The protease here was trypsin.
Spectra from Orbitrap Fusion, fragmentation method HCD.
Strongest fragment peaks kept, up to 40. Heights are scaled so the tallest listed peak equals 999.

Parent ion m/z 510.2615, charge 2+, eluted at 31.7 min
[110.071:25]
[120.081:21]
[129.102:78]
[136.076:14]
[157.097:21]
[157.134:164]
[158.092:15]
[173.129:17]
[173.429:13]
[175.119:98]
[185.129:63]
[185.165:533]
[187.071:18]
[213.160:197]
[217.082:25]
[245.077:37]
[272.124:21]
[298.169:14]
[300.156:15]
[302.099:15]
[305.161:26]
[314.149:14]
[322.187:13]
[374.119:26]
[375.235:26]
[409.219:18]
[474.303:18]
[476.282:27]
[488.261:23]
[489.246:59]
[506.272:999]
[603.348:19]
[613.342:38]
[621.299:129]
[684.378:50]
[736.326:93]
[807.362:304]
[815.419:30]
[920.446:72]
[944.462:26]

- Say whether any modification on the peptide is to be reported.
  None.

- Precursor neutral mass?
  Applying (m/z − 1.00728) × 2 yields 1018.508 Da.

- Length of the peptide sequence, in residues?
  A total of 9 residues.

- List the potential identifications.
  VLADDPSFR
Certainty: near certain

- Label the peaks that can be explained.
  Imm-F (120.081); int LA-CO (157.134); y1-NH3 (158.092); y1 (175.119); int LA (185.129); a2 (185.165); int AD (187.071); b2 (213.160); int LAD (300.156); int ADD (302.099); y2-NH3 (305.161); y2 (322.187); y3 (409.219); y4-H2O (488.261); y4-NH3 (489.246); y4 (506.272); y5 (621.299); y6 (736.326); y7 (807.362); y8 (920.446)

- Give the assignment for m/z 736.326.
  For m/z 736.326, the assignment is y6: the last 6 residues (DDPSFR), charge 1+.